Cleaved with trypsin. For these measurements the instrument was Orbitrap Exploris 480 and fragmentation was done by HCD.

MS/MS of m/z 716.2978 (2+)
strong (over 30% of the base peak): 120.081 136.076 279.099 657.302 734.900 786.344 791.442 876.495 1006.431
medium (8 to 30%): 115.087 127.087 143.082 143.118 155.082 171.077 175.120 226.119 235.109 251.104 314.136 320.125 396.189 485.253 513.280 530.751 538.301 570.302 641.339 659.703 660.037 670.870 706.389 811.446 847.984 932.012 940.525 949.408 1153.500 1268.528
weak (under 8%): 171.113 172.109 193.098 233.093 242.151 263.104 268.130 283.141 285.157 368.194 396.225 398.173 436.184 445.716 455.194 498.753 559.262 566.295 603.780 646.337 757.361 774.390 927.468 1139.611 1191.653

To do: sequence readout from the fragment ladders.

Neutral precursor mass: 1430.581 Da, from m/z 716.2978 at charge 2+.

y series, C-terminal residue first, counted from water plus a proton (19.018):
y1 175.120: +156.102 = R
y3 485.253: +310.133 = a gap consistent with F + Y
y5 657.302: +172.049 = a gap consistent with D + G
y6 786.344: +129.042 = E
y7 949.408: +163.064 = Y
y8 1006.431: +57.023 = G
y9 1153.500: +147.069 = F
y10 1268.528: +115.028 = D
Step from the final y ion to the whole peptide (MH+): 163.06 = Y

The steps fix YDFGYE[172.049][310.133]R, where a mass stands for residues that they leave open.

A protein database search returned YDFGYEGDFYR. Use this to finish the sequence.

Gap 172.049 -> GD (172.048)
Gap 310.133 -> FY (310.132)
Its calculated mass is 1430.578 Da, and the precursor gives 1430.581.

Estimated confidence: confident, 99%
Assigned peaks:
m/z 120.081: imm(F)
m/z 136.076: imm(Y)
m/z 175.120: y1
m/z 235.109: internal-DF-CO
m/z 251.104: a2
m/z 263.104: internal-DF
m/z 279.099: b2
m/z 320.125: internal-DFG
m/z 398.173: a3
m/z 485.253: y3
m/z 657.302: y5
m/z 786.344: y6
m/z 949.408: y7
m/z 1006.431: y8
m/z 1153.500: y9
m/z 1268.528: y10